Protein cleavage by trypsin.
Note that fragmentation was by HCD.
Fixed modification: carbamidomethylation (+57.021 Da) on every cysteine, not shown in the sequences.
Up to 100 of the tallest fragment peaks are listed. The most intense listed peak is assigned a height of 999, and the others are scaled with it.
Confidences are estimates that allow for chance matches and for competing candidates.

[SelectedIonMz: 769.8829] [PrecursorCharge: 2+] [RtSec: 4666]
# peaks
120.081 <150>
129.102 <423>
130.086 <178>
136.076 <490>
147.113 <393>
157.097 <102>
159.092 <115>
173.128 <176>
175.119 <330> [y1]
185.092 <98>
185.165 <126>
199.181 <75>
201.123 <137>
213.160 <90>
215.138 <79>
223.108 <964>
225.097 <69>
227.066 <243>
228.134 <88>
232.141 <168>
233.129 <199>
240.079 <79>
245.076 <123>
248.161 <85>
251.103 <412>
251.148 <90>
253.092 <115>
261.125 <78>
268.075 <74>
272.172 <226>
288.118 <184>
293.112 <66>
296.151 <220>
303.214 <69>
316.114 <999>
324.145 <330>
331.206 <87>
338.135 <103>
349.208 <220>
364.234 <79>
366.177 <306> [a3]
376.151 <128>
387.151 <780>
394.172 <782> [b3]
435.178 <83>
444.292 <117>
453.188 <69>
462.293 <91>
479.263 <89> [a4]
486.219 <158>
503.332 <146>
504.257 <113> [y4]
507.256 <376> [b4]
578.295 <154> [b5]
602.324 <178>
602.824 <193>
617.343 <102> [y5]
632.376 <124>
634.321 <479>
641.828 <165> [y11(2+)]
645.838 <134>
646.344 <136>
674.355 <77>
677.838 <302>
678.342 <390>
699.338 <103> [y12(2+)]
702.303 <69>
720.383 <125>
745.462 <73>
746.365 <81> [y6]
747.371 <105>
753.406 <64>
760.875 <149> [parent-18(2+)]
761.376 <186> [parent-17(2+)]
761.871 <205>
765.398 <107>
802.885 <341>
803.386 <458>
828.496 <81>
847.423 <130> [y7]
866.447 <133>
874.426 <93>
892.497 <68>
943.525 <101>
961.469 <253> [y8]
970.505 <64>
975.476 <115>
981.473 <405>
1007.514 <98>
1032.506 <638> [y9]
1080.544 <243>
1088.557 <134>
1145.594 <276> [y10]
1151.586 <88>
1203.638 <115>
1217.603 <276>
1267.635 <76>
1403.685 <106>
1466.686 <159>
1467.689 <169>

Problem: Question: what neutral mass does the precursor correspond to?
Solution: The neutral mass is 1537.751 Da, from (m/z − 1.00728) × 2.

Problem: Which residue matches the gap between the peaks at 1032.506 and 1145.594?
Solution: Spacing 113.088 -> leucine or isoleucine (L/I), residue mass 113.084.

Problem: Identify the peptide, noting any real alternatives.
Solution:
1. [+42.0106]-VDHLANTEINSQR | confident

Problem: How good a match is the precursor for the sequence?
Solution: The expected m/z is 769.8815, making the error +1.8 ppm.

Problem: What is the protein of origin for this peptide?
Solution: Pleckstrin homology domain-containing family F member 1 (PLEKHF1, Q96S99), residues 2 to 14.